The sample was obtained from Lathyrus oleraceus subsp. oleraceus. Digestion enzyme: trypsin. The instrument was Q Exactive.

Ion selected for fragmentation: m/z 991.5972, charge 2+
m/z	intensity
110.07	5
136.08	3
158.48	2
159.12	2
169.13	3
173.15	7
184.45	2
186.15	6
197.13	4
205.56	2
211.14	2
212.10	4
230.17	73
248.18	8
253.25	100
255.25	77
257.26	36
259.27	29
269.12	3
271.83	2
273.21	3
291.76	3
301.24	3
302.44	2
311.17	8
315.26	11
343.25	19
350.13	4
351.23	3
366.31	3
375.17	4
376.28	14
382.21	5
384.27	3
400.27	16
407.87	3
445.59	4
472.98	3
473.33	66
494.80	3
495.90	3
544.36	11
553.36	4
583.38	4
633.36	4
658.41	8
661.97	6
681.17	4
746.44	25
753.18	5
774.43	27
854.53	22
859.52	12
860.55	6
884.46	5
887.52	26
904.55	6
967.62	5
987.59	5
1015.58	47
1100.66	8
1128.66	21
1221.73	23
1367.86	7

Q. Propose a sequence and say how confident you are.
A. (tmt)-LGPNYLQLPVNAPK(tmt) [0.99]

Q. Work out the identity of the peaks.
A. 230.17 [tag ion], 473.33 [y2], 1015.58 [b7], 774.43 [b5], 887.52 [b6], 746.44 [a5], 854.53 [y6], 1128.66 [b8], 343.25 [b1], 400.27 [b2], 376.28 [y1], 859.52 [a6], 315.26 [a1], 544.36 [y3], 658.41 [y4], 311.17 [int PVN], 987.59 [a7], 967.62 [y7], 382.21 [int PVNA], 375.17 [int PNY], 269.12 [int GPN], 136.08 [immonium Y]

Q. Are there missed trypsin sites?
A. Zero.

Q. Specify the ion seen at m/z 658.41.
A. m/z 658.41 represents y4, namely the last 4 residues (NAPK), charge 1+.

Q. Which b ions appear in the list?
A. b1, b2, b5, b6, b7 and b8.

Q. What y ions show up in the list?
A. y1, y2, y3, y4, y6 and y7.